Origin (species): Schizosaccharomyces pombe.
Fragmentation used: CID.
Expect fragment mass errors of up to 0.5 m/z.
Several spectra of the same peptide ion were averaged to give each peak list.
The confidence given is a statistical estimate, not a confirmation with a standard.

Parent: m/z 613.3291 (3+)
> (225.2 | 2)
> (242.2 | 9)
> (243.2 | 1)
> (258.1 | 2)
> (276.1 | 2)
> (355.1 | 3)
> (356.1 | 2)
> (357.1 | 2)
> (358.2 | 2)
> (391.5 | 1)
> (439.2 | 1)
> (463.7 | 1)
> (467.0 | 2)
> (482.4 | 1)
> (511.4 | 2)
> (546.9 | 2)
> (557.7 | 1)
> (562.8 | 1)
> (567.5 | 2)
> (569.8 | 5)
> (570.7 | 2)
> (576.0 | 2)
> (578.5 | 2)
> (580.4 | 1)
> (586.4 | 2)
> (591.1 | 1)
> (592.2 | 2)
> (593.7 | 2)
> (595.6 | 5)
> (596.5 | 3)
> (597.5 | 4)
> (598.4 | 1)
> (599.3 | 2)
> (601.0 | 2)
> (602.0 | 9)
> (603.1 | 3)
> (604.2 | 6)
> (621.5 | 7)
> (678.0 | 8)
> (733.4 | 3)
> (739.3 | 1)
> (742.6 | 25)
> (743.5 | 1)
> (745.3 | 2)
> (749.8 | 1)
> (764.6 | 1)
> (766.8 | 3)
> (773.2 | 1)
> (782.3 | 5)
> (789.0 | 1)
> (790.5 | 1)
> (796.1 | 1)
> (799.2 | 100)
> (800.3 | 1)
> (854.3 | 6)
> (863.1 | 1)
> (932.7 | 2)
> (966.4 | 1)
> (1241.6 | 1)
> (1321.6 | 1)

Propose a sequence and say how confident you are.
LQLEIPVIGLHM(ox)SDEK
Confidence in the match: confident

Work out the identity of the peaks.
276.1 → y(2) +EK
932.7 → y(8)
621.5 → y(11)^2 +PVI
678.0 → y(12)^2 +I
742.6 → y(13)^2 +E
799.2 → y(14)^2 +L
576.0 → y(15)^3 +Q
242.2 → b(2) +LQ
355.1 → b(3) +L
597.5 → b(5) +EI
782.3 → b(14)^2
745.3 → y(6)-NH3
733.4 → y(13)-H2O^2
598.4 → b(5) isotope